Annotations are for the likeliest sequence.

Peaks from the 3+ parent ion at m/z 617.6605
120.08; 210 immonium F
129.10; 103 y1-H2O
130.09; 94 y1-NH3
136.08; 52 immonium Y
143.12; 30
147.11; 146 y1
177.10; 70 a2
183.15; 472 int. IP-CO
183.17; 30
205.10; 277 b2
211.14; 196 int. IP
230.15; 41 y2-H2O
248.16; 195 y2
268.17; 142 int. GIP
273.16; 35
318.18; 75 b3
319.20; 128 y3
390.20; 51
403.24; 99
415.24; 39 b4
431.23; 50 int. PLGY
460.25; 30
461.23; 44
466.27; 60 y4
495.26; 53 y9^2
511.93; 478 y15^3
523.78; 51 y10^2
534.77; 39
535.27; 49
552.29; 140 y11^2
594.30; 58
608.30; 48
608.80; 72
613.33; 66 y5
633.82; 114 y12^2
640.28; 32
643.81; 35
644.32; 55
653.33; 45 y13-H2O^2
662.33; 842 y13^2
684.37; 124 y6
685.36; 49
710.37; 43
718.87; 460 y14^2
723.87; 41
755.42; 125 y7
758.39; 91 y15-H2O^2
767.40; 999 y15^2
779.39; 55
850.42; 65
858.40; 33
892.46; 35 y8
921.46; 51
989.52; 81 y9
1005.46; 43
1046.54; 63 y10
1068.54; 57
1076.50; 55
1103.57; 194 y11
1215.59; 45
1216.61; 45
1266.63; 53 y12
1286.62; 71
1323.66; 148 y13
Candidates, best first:
#1 FGIPLGYGGPHAAFFATK [99%]
Molecular formula: C91H127N21O21; Calculated monoisotopic mass: 1849.9515 Da; Mass error: +4.4 ppm; Matched intensity: 83%; Taxon: Cellulophaga lytica; Order not shown by the fragments: F1-G2

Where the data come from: Species listed for the study: Cellulophaga lytica and Pseudosulfitobacter pseudonitzschiae. Experimental condition: material: cells from agar colonies; medium: RMAR agar (1.2% agar). The proteins were cleaved with trypsin. Mass spectrometer Orbitrap Exploris 480, fragmentation HCD.